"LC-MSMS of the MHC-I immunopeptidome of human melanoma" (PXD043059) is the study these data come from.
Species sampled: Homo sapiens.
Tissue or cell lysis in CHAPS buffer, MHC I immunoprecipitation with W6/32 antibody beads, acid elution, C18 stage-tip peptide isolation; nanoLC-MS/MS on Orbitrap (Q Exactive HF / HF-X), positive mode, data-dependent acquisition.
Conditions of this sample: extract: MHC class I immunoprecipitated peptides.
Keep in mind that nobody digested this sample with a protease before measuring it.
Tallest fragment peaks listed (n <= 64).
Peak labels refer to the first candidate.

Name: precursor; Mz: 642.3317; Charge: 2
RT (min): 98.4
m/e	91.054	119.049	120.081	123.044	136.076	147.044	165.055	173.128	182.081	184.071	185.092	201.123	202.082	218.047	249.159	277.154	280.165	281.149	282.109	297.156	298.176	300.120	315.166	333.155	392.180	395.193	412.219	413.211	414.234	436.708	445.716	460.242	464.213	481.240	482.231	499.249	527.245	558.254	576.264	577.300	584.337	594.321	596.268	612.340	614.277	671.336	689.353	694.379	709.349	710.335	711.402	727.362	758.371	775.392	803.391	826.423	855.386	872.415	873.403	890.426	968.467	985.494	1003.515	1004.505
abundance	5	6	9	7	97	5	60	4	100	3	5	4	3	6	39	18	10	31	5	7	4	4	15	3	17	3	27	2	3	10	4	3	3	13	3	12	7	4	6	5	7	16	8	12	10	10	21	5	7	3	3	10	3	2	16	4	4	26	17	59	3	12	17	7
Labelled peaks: 136.076 [Imm-Y], 173.128 [internal SL-CO], 182.081 [y1], 184.071 [internal NS-H2O], 185.092 [internal PS], 201.123 [internal SL], 202.082 [internal NS], 249.159 [a2], 277.154 [b2], 280.165 [internal PSL-H2O], 281.149 [y2], 282.109 [internal DPS-H2O], 297.156 [internal SLN-H2O], 298.176 [internal PSL], 300.120 [internal DPS], 315.166 [internal SLN], 392.180 [b3], 412.219 [internal PSLN], 414.234 [internal NSLV], 499.249 [internal PSLNS], 558.254 [b5-H2O], 576.264 [b5], 577.300 [y5-H2O], 671.336 [b6-H2O], 689.353 [b6], 775.392 [a7], 803.391 [b7], 872.415 [b8-H2O], 873.403 [b8-NH3], 890.426 [b8], 985.494 [b9-H2O], 1003.515 [b9]
Sequence: YLDPSLNSLVY 0.99
Formula: C60H90N12O19; Theoretical neutral mass: 1282.6445 Da; Mass error: +3.4 ppm; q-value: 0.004; Protein: RPA-related protein RADX (RADX, Q6NSI4); Species: Homo sapiens; Precursor neutral mass: 1282.649 Da; Residues whose order the peaks leave open: Y1-L2, P4-S5